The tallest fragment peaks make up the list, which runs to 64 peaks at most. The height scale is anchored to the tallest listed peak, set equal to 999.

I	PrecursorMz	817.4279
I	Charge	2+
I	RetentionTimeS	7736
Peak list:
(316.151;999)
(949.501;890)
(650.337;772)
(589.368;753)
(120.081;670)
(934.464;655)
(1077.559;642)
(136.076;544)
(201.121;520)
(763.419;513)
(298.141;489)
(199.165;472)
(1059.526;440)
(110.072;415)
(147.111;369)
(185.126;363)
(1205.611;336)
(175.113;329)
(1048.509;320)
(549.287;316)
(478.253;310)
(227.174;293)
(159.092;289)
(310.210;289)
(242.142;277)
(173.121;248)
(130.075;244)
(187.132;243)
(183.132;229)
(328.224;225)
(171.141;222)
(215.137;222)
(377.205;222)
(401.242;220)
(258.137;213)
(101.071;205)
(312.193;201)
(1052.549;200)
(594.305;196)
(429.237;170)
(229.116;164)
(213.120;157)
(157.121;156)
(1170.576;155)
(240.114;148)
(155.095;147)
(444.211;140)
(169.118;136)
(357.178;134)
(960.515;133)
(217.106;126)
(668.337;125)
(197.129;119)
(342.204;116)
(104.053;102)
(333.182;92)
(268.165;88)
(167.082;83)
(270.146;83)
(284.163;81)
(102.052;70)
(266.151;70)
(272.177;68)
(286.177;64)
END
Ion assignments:
* 147.111 = y1 +K
* 377.205 = y3 +TE
* 478.253 = y4 +T
* 549.287 = y5 +A
* 650.337 = y6 +T
* 763.419 = y7 +I
* 949.501 = y8 +W
* 1077.559 = y9 +Q
* 1205.611 = y10 +Q
* 201.121 = b2 +LS
* 316.151 = b3 +D
* 429.237 = b4 +L
* 594.305 = y10-H2O^2
* 298.141 = b3-H2O
* 668.337 = b6-NH3
* 401.242 = a4
* 268.165 = int(ITA-H2O)
* 286.177 = int(ITA)
* 357.178 = int(DLQ)
* 444.211 = int(SDLQ)
* 101.071 = imm(Q)
* 159.092 = imm(W)
Potential peptides:
  LSDLQQWITATTEK	99%
Formula: C72H116N18O25
Share of listed intensity explained: 44%
Cleavages seen: 11 of 13
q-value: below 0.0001
Protein: Nesprin-3 (SYNE3, A0A8V0Z625)
Position in protein: 666-679
Taxon: Gallus gallus
Neutral mass: 1632.841 Da
Residues the ladder does not order: L1-S2, T12-E13

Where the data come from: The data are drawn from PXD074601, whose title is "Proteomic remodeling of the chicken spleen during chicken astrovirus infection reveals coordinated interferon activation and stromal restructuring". The sample was sourced from Gallus gallus. Experimental condition: strain: specific-pathogen-free White Leghorn; material: spleen; time: 4 days post-infection. Protein cleavage by trypsin. The data come from Q Exactive.